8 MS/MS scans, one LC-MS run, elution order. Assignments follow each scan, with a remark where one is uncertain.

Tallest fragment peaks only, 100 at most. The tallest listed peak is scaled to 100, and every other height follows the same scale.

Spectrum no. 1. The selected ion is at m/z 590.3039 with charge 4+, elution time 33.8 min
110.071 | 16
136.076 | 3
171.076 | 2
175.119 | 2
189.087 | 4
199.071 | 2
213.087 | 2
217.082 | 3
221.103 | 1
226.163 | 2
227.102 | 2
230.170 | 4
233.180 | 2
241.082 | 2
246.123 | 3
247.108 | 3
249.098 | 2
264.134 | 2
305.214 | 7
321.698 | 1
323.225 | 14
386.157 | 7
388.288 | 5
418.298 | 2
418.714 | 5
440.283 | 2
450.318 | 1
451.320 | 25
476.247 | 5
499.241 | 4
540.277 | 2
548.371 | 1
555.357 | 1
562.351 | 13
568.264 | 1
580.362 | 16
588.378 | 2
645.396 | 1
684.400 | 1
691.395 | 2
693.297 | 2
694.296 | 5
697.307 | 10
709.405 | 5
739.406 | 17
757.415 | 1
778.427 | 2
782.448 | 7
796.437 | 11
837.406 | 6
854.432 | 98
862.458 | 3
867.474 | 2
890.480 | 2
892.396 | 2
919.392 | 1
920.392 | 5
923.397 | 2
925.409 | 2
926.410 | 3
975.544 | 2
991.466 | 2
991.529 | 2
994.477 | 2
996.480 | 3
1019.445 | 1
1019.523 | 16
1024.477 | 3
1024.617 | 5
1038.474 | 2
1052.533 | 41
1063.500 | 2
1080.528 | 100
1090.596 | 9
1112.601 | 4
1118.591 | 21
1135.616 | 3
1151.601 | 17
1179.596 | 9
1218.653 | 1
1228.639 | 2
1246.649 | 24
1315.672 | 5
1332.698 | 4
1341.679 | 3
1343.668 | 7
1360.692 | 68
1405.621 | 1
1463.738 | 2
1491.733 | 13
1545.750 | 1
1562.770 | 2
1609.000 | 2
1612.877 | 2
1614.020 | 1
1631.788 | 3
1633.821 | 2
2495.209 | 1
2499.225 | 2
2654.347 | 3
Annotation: 110.071 [imm H], 226.163 [y1 2+], 305.214 [intact tag], 451.320 [y1], 562.351 [y2-H2O], 580.362 [y2], 691.395 [y3-H2O], 709.405 [y3], 778.427 [y4-H2O], 796.437 [y4], 867.474 [y5], 890.480 [b5], 991.529 [a6], 1019.523 [b6], 1090.596 [a7], 1118.591 [b7], 1179.596 [prec 2+], 1218.653 [a8], 1228.639 [b8-H2O], 1246.649 [b8], 1332.698 [a9], 1343.668 [b9-NH3], 1360.692 [b9], 1463.738 [a10], 1491.733 [b10], 1545.750 [b11-NH3], 1562.770 [b11], 1631.788 [b12-H2O]
Ranked matches:
* [TMTpro]-EHHLS[Dehydrated]EVQNMASEEK[TMTpro] | 0.40
* [TMTpro]-E[Dehydrated]HHLSEVQNMASEEK[TMTpro] | 0.25
* [TMTpro]-EHHLSE[Dehydrated]VQNMASEEK[TMTpro] | 0.20

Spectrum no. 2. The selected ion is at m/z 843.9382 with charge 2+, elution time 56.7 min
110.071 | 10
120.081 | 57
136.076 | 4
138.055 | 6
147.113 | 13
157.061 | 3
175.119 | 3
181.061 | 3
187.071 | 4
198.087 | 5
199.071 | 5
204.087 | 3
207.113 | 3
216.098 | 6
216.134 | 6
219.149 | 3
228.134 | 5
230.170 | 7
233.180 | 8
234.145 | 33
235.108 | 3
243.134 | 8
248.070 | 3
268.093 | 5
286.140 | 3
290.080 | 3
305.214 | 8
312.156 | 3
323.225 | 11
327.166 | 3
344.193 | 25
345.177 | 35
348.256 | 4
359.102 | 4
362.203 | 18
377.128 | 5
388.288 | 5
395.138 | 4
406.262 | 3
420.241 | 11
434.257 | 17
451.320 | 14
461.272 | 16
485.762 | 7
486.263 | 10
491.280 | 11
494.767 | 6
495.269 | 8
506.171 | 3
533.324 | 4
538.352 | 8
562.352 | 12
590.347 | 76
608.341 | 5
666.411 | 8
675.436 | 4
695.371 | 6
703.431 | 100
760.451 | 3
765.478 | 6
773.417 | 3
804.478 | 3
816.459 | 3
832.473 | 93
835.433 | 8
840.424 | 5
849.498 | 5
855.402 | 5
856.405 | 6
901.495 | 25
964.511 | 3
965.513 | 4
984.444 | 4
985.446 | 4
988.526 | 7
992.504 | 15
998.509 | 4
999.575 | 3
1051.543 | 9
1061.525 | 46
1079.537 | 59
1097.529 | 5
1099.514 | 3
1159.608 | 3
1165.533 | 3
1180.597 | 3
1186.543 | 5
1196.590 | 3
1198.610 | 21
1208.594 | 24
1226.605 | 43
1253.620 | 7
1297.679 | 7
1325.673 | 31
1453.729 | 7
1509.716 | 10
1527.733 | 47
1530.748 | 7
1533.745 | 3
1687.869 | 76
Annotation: 120.081 [imm F], 187.071 [b2], 286.140 [b3], 305.214 [intact tag], 451.320 [y1], 538.352 [y2], 666.411 [y3], 765.478 [y4], 999.575 [y6], 1159.608 [y7]
Ranked matches:
* EGVIEC[Carbamidomethyl]SFVQSK[TMTpro] | 0.55
* another sequence or form | 0.45

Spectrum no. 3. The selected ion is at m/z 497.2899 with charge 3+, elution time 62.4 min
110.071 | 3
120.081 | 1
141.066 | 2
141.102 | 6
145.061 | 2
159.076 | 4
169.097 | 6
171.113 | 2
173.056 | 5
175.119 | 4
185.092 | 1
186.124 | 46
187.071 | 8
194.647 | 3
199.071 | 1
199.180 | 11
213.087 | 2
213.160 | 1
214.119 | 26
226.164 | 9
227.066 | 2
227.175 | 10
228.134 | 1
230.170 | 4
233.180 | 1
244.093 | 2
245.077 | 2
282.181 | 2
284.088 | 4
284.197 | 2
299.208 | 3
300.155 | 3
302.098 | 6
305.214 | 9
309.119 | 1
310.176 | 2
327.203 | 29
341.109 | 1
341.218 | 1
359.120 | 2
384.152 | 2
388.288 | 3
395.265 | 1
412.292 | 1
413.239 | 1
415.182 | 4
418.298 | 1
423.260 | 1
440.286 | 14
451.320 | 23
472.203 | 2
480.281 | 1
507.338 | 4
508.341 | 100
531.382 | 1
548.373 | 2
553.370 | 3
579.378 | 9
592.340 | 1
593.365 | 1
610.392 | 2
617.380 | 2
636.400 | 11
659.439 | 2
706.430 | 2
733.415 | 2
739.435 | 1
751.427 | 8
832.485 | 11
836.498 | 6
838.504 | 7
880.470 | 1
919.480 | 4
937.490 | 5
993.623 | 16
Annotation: 145.061 [DG-CO internal], 159.076 [GE-CO internal], 171.113 [LG internal], 173.056 [DG internal], 186.124 [a2], 187.071 [GE internal], 199.180 [LL-CO internal], 213.160 [VL internal], 214.119 [b2], 226.164 [y1 2+], 227.066 [ED-H2O internal], 227.175 [LL internal], 244.093 [DGA internal], 245.077 [ED internal], 284.088 [GED-H2O internal], 284.197 [LLG internal], 299.208 [a3], 300.155 [LGE internal], 302.098 [GED internal], 305.214 [intact tag], 310.176 [b3-NH3], 327.203 [b3], 359.120 [GEDG internal], 412.292 [a4], 413.239 [LLGE internal], 415.182 [LGED internal], 423.260 [b4-NH3], 440.286 [b4], 451.320 [y1], 508.341 [y2], 553.370 [b5], 579.378 [y3], 593.365 [b6-NH3], 610.392 [b6], 636.400 [y4], 733.415 [y5-H2O], 739.435 [b7], 751.427 [y5], 880.470 [y6], 919.480 [y7-H2O], 937.490 [y7]
Ranked matches:
* NVLLLGEDGAGK[TMTpro] | 0.99
PTMs: a TMTpro tag on K12 | Intensity explained: 78%

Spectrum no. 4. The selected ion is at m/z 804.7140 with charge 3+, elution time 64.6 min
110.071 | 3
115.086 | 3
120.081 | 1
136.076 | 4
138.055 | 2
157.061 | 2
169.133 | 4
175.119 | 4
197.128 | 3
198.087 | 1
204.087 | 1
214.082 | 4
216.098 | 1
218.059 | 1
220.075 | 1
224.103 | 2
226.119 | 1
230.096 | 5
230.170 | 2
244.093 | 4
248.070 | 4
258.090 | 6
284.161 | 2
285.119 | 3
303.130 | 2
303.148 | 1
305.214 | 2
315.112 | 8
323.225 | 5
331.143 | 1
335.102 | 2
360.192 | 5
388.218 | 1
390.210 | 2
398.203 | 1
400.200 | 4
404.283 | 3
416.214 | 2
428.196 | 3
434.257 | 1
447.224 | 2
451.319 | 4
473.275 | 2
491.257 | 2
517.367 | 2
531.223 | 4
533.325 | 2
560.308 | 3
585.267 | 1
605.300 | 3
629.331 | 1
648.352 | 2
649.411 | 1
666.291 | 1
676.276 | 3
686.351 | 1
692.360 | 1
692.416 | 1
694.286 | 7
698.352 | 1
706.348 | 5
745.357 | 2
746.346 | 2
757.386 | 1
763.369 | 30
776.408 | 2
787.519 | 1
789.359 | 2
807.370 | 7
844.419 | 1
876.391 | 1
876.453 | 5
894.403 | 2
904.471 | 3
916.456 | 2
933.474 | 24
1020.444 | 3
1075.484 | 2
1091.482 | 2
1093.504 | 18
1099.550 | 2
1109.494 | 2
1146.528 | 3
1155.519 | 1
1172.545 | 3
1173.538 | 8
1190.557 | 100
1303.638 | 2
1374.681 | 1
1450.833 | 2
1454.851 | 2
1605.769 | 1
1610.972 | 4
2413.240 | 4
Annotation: 136.076 [imm Y], 169.133 [PV-CO internal], 175.119 [y1], 197.128 [PV internal], 198.087 [TN-H2O internal], 216.098 [TN internal], 218.059 [C[Carbamidomethyl]G internal], 220.075 [a2], 230.096 [PC[Carbamidomethyl]-CO internal], 248.070 [b2], 258.090 [PC[Carbamidomethyl] internal], 284.161 [SPV internal], 285.119 [NTS-H2O internal], 303.130 [NTS internal], 315.112 [PC[Carbamidomethyl]G internal], 331.143 [C[Carbamidomethyl]GI internal], 335.102 [b3], 360.192 [PVY internal], 390.210 [y3], 428.196 [IPC[Carbamidomethyl]G internal], 447.224 [SPVY internal], 473.275 [PVYL internal], 491.257 [y4], 531.223 [b5], 560.308 [PVYLS internal], 605.300 [y5], 666.291 [a6], 676.276 [b6-H2O], 694.286 [b6], 706.348 [y6], 745.357 [y7-H2O], 746.346 [y7-NH3], 763.369 [y7], 789.359 [b7-H2O], 807.370 [b7], 876.391 [b8-H2O], 876.453 [y8], 894.403 [b8], 916.456 [y9-NH3], 933.474 [y9], 1020.444 [b10-H2O], 1091.482 [b11-H2O], 1093.504 [y10], 1109.494 [b11], 1172.545 [y11-H2O], 1173.538 [y11-NH3], 1190.557 [y11], 1303.638 [y12], 1374.681 [y13], 1605.769 [y16]
Ranked matches:
* SC[Carbamidomethyl]SPVYLSGSAIPC[Carbamidomethyl]GIGTNTSQR | 0.99
PTMs: carbamidomethylation on C2 and carbamidomethylation on C14 | Intensity explained: 77%

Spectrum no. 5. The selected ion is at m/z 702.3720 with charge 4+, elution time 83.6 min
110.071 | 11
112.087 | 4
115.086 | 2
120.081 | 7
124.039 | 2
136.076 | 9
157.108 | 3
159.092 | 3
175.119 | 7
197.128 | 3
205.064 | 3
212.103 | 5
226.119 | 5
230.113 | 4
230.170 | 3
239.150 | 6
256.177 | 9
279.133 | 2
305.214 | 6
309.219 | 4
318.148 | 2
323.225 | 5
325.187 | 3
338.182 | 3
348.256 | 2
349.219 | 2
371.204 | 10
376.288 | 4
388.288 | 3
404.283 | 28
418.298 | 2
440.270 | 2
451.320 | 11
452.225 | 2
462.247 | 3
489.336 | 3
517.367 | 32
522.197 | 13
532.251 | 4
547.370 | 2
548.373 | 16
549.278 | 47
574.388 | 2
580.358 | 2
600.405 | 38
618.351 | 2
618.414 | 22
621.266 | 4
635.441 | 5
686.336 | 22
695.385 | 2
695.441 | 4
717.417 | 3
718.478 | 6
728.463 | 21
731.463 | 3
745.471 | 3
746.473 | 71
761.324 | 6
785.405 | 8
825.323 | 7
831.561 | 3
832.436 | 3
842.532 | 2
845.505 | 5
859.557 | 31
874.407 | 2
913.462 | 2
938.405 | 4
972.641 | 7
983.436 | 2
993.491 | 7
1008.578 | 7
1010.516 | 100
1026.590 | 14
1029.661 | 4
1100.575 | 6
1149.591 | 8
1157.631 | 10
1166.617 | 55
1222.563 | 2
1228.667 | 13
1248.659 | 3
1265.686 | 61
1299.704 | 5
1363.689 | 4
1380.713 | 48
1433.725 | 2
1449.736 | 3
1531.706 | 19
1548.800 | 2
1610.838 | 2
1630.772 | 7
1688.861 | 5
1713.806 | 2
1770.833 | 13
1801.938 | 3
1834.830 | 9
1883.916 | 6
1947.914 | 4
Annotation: 110.071 [imm H], 112.087 [imm R-NH3], 136.076 [imm Y], 157.108 [y1-H2O], 175.119 [y1], 205.064 [GM[Oxidation] internal], 212.103 [PN internal], 226.119 [PQ internal], 230.113 [TQ internal], 256.177 [VR internal], 305.214 [intact tag], 318.148 [LGM[Oxidation] internal], 325.187 [PQV internal], 338.182 [y2], 371.204 [DVR internal], 376.288 [a1], 404.283 [b1], 452.225 [y3], 462.247 [PQVH internal], 517.367 [b2], 522.197 [C[Trioxidation]DVR internal], 532.251 [y4-NH3], 549.278 [y4], 600.405 [b3-H2O], 618.414 [b3], 686.336 [y5], 718.478 [a4], 728.463 [b4-H2O], 746.473 [b4], 785.405 [y6], 831.561 [a5], 842.532 [b5-NH3], 859.557 [b5], 913.462 [y7], 972.641 [b6], 993.491 [y8-NH3], 1010.516 [y8], 1029.661 [b7], 1149.591 [y9-NH3], 1166.617 [y9], 1248.659 [y10-NH3], 1265.686 [y10], 1363.689 [y11-NH3], 1380.713 [y11], 1531.706 [y12], 1630.772 [y13], 1713.806 [y14-CH4SO], 1770.833 [y15-CH4SO], 1834.830 [y15], 1883.916 [y16-CH4SO], 1947.914 [y16]
Ranked matches:
* [TMTpro]-VLTQLLGM[Oxidation]VC[Trioxidation]DVRPQVHPNYR | 0.90
PTMs: a TMTpro tag on the N-terminus, oxidation on M8 and trioxidation on C10 | Intensity explained: 79%

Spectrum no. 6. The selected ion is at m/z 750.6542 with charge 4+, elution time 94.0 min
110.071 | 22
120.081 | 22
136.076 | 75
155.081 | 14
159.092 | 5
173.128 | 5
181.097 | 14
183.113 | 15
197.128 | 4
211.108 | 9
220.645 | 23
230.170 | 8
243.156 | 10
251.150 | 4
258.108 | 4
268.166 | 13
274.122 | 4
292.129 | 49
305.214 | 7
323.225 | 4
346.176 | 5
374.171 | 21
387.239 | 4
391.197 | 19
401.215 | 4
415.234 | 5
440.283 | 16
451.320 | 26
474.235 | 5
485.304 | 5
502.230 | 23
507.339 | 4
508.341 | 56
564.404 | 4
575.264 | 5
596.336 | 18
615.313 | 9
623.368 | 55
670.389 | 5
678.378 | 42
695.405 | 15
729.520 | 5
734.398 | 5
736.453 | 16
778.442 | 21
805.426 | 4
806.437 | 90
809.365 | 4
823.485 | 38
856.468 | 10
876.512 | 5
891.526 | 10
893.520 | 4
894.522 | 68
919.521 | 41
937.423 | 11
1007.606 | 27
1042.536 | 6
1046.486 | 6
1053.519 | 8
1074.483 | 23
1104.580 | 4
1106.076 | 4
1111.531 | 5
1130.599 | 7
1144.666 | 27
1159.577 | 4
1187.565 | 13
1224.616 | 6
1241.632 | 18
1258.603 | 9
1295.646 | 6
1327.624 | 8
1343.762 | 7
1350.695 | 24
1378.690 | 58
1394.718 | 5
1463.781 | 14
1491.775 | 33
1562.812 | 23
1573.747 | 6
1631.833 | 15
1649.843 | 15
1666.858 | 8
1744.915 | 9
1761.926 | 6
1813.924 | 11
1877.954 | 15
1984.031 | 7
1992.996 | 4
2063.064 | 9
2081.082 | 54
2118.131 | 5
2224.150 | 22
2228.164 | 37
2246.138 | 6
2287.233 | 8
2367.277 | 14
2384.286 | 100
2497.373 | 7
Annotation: 110.071 [imm H], 120.081 [imm F], 136.076 [imm Y], 155.081 [PG internal], 251.150 [HI internal], 268.166 [LPG internal], 305.214 [intact tag], 374.171 [VYQ[Ammonia-loss] internal], 415.234 [PGLF internal], 451.320 [y1], 508.341 [y2], 575.264 [PGLFC[Carbamidomethyl] internal], 623.368 [y3], 678.378 [b3-NH3], 695.405 [b3], 736.453 [y4], 778.442 [a4], 806.437 [b4], 823.485 [y5], 876.512 [y6-H2O], 891.526 [a5], 894.522 [y6], 919.521 [b5], 1007.606 [y7], 1144.666 [y8], 1343.762 [y10], 1649.843 [y12-NH3], 1666.858 [y12], 1813.924 [y13], 1984.031 [y15], 1992.996 [b14], 2063.064 [y16-H2O], 2081.082 [y16], 2246.138 [b17-H2O]
Ranked matches:
* [TMTpro]-QVYQ[Ammonia-loss]LPGLFC[Carbamidomethyl]YAQHIASIDGK[TMTpro] | 0.45
* [TMTpro]-Q[Ammonia-loss]VYQLPGLFC[Carbamidomethyl]YAQHIASIDGK[TMTpro] | 0.30
* another sequence or form | 0.25

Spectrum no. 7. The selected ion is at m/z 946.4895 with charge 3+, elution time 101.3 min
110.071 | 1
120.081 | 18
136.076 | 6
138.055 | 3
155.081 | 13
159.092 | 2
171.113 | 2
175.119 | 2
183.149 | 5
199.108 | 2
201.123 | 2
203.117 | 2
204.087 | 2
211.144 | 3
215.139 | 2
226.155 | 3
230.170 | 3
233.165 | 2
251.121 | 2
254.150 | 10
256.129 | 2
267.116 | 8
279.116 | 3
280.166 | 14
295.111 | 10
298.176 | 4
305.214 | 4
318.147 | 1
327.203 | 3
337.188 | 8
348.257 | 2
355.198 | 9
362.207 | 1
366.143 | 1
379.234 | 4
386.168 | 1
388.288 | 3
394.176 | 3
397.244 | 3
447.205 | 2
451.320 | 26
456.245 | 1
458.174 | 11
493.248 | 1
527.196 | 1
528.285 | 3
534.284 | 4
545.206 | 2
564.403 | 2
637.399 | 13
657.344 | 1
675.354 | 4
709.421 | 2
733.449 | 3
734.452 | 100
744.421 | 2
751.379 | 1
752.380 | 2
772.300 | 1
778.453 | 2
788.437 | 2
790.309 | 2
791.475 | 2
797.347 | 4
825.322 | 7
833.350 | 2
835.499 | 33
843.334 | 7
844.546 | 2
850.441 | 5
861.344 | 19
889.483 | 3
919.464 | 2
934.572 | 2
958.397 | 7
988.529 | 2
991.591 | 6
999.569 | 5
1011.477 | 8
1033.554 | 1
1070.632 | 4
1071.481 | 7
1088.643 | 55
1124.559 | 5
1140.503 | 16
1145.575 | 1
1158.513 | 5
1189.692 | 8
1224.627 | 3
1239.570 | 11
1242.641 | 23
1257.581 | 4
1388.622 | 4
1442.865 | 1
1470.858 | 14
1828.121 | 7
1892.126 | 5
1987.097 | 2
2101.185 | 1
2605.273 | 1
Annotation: 120.081 [imm F], 136.076 [imm Y], 155.081 [PG internal], 159.092 [imm W], 171.113 [TP-CO internal], 183.149 [PI-CO internal], 199.108 [TP internal], 201.123 [IS internal], 211.144 [PI internal], 215.139 [LT internal], 251.121 [MF-CO internal], 254.150 [PGV internal], 256.129 [TPG internal], 267.116 [a2], 279.116 [MF internal], 280.166 [PIS-H2O internal], 295.111 [b2], 298.176 [PIS internal], 305.214 [intact tag], 318.147 [SVM internal], 355.198 [TPGV internal], 362.207 [FLT internal], 394.176 [b3-CH4SO], 397.244 [PISV internal], 451.320 [y1], 458.174 [b3], 493.248 [MFLT internal], 527.196 [b4-H2O], 528.285 [PISVM internal], 545.206 [b4], 637.399 [y2], 675.354 [PISVMF internal], 734.452 [y3], 772.300 [b7-H2O], 790.309 [b7], 797.347 [b8-CH4SO], 833.350 [a8], 835.499 [y4], 843.334 [b8-H2O], 861.344 [b8], 934.572 [y5], 958.397 [b9], 991.591 [y6], 1070.632 [y7-H2O], 1071.481 [b10], 1088.643 [y7], 1140.503 [b11-H2O], 1158.513 [b11], 1189.692 [y8], 1239.570 [b12-H2O], 1257.581 [b12], 1388.622 [b13]
Ranked matches:
* M[Oxidation]FYSSTGAPISVMFLTPGVTPWK[TMTpro] | 0.99
PTMs: oxidation on M1 and a TMTpro tag on K23 | Intensity explained: 75%

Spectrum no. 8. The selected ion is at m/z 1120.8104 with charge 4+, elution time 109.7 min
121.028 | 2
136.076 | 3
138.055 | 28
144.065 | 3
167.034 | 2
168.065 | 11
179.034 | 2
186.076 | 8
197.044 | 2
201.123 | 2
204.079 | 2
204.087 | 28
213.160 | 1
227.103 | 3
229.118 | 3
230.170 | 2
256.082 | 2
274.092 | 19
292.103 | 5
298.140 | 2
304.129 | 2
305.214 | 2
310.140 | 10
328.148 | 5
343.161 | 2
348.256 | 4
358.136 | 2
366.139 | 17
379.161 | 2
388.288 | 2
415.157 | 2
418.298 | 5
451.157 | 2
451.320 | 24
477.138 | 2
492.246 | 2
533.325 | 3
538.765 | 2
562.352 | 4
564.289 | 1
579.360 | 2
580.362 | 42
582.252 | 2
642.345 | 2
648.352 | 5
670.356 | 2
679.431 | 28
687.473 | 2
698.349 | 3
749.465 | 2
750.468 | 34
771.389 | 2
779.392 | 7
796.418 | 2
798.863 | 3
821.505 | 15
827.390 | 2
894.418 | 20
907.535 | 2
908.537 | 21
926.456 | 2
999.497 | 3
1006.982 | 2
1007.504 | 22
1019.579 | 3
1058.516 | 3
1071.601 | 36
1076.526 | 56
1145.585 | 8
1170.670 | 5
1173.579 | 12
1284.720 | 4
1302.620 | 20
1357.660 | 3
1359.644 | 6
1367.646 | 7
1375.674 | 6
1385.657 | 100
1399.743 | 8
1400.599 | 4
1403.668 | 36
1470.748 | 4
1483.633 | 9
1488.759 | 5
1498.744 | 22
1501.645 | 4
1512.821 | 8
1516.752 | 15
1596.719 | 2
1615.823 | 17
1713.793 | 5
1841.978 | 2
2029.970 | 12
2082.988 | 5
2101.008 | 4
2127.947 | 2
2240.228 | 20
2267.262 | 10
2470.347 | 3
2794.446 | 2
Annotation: 136.076 [imm Y], 201.123 [SL internal], 213.160 [LV internal], 227.103 [PE internal], 229.118 [DL internal], 305.214 [intact tag], 310.140 [PET-H2O internal], 328.148 [PET internal], 343.161 [LDN internal], 358.136 [GGEN internal], 418.298 [b1], 451.320 [y1], 533.325 [b2], 562.352 [y2-H2O], 580.362 [y2], 648.352 [b3], 679.431 [y3], 750.468 [y4], 779.392 [b4], 821.505 [y5], 894.418 [b5], 908.537 [y6], 1007.504 [b6], 1071.601 [y7], 1076.526 [b7-H3PO4], 1170.670 [y8], 1173.579 [b8-H3PO4], 1284.720 [y9], 1302.620 [b9-H3PO4], 1399.743 [y10], 1400.599 [b9], 1403.668 [b10-H3PO4], 1483.633 [b10-H2O], 1501.645 [b10], 1512.821 [y11], 1516.752 [b11-H3PO4], 1596.719 [b11-H2O], 1615.823 [b12-H3PO4], 1713.793 [b12], 1841.978 [y14], 2029.970 [b17-H3PO4], 2101.008 [b18-H3PO4], 2127.947 [b17]
Ranked matches:
* [TMTpro]-LDDMDLS[Phospho]PETLVGGENGALVEVESLLDNVYSAAVEK[TMTpro] | 0.99
PTMs: a TMTpro tag on the N-terminus, phosphorylation on S7 and a TMTpro tag on K36 | Intensity explained: 57%

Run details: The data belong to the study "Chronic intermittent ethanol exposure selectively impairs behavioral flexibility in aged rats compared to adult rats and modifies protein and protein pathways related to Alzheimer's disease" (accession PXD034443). Organism: Rattus norvegicus. The sample: material: hippocampus; time: young adult (8 weeks old at start); tmt mix: ethanol gavage and water gavage rats; fraction: 19. Cleaved with trypsin. The peptides were measured on Q Exactive HF.